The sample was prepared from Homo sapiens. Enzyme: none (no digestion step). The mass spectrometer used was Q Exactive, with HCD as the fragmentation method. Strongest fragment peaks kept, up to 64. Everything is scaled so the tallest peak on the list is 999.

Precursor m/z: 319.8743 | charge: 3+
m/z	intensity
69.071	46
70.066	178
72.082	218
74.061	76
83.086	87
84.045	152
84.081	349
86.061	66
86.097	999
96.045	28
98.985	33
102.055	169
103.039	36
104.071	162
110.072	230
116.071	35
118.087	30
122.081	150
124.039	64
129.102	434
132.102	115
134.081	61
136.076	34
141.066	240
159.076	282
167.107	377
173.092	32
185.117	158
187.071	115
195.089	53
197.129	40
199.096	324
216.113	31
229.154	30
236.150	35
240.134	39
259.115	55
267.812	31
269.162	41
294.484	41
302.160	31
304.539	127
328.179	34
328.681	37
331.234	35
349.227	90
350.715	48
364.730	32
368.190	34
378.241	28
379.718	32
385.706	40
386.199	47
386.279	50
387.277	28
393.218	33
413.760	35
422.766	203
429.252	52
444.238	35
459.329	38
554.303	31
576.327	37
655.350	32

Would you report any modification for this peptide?
No modification to report.

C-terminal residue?
It is leucine or isoleucine (L/I).

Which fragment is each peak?
immonium E-H2O at 84.045, immonium K-NH3 at 84.081, immonium L/I at 86.097, immonium E at 102.055, y1 at 132.102, a2 at 159.076, b2 at 187.071, y3 at 331.234, b4-H2O at 368.190, b7 2+ at 378.241, b4 at 386.199, y7 2+ at 386.279, b8 2+ at 413.760, y4 at 459.329

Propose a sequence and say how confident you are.
1. GEKALKKAI - 99%

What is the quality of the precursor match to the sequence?
The error is -0.8 ppm, given a calculated m/z of 319.8746.

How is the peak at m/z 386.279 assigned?
m/z 386.279 = y7 2+; the last 7 residues (KALKKAI), charge 2+.